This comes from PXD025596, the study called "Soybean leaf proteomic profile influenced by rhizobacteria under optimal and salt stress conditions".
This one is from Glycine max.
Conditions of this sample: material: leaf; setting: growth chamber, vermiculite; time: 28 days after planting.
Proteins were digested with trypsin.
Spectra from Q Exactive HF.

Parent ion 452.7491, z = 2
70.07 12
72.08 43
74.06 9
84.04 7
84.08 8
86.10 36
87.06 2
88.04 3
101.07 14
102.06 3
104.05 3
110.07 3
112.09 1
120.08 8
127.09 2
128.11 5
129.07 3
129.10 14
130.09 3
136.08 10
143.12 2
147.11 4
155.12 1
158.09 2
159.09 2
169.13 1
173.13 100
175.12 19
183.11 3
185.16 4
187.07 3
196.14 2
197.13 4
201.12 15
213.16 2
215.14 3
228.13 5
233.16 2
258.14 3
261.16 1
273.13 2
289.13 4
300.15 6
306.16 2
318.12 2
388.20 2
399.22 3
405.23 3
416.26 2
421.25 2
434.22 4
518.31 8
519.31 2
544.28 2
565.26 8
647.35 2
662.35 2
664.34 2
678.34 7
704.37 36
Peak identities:
- 175.12: y1 +R
- 306.16: y2 +M
- 405.23: y3 +V
- 518.31: y4 +I
- 647.35: y5 +E
- 704.37: y6 +G
- 201.12: b2 +TV
- 258.14: b3 +G
- 158.09: y1-NH3
- 289.13: y2-NH3
- 388.20: y3-NH3
- 183.11: b2-H2O
- 74.06: a1
- 173.13: a2
- 185.16: internal-IV-CO
- 187.07: internal-GE
- 213.16: internal-IV
- 300.15: internal-GEI
- 399.22: internal-VGEI
- 72.08: imm. V
- 84.04: imm. E-H2O
- 86.10: imm. L/I
- 102.06: imm. E
- 104.05: imm. M
- 112.09: imm. R-NH3
Peptide call: TVGEIVMR
Certainty: confident, 99%
Mods: none; Monoisotopic mass: 903.4848 Da; Precursor error: -1.3 ppm; Explained intensity: 68%; Cleavages seen: 6 of 7; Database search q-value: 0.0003; Order taken from the database: T1-V2